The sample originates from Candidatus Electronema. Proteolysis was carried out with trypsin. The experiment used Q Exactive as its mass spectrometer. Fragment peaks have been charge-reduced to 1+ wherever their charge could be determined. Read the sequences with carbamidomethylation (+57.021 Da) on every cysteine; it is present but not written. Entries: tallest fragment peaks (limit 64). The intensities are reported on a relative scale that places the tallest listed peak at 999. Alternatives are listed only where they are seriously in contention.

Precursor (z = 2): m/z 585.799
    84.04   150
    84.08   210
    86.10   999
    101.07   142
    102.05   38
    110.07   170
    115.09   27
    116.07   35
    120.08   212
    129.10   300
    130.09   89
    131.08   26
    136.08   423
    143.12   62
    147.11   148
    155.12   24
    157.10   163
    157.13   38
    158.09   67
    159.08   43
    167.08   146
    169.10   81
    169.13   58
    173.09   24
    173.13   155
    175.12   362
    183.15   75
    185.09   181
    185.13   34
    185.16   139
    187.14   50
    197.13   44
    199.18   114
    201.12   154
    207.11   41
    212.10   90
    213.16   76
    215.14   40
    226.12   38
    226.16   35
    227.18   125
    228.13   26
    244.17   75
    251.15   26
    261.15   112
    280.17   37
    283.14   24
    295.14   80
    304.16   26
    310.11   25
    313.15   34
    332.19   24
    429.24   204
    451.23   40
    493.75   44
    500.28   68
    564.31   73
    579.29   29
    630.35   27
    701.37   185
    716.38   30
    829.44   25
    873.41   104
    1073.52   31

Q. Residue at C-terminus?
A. Arginine, symbol R.

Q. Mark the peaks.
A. y1 +R 175.12 | y2 +E 304.16 | y3 +F 451.23 | y4 +I 564.31 | y5 +H 701.37 | y7 +GD 873.41 | y8++ +L 493.75 | y9 +S 1073.52 | b2 +PS 185.09 | y1-NH3 158.09 | b2-H2O 167.08 | b3-H2O 280.17 | b6-H2O++ 295.14 | a2 157.10 | int. SL-CO 173.13 | int. SL 201.12 | int. HI 251.15 | int. GDH 310.11 | Imm-E-H2O 84.04 | Imm-L/I 86.10 | Imm-E 102.05 | Imm-H 110.07 | Imm-F 120.08

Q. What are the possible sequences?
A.
1. PSLGDHIFER (confidence 0.99)

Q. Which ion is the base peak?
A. Identity of m/z 86.10: Imm-L/I - the immonium ion of leucine or isoleucine.

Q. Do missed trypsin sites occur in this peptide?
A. Missed sites: 0.

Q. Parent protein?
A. Glutamine synthetase (CDV28_1183, A0A521G116), residues 405 to 414.

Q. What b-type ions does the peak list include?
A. b2.